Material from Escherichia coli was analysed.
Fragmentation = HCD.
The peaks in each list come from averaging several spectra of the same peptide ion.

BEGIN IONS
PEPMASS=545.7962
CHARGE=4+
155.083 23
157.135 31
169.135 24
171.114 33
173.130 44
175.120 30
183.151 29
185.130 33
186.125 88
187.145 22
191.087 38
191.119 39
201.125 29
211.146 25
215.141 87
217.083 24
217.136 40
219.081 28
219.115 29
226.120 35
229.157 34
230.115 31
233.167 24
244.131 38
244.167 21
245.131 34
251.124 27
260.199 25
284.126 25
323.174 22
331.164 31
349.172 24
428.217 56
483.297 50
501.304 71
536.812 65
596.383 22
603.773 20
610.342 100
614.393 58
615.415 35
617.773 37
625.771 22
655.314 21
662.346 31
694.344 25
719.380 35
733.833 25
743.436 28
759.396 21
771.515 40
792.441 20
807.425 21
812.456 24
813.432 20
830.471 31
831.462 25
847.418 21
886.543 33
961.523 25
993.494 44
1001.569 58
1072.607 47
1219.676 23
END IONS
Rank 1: KLSATLESMFADDGVNKLLK [99%]
Modified residues: none; Matched intensity: 34%; Protein's organism: Escherichia coli; Order taken from the database: K1-T5, G14-K17, L19-K20
Fragment annotation: 187.15 = y3 2+, 260.20 = y2, 483.30 = b5-H2O, 501.30 = b5, 536.81 = y10 2+, 596.38 = b6-H2O, 610.34 = y11 2+, 614.39 = b6, 719.38 = y13 2+, 743.44 = b7, 771.52 = y7, 812.46 = b8-H2O, 830.47 = b8, 831.46 = b8 iso1, 886.54 = y8, 1001.57 = y9, 1072.61 = y10, 1219.68 = y11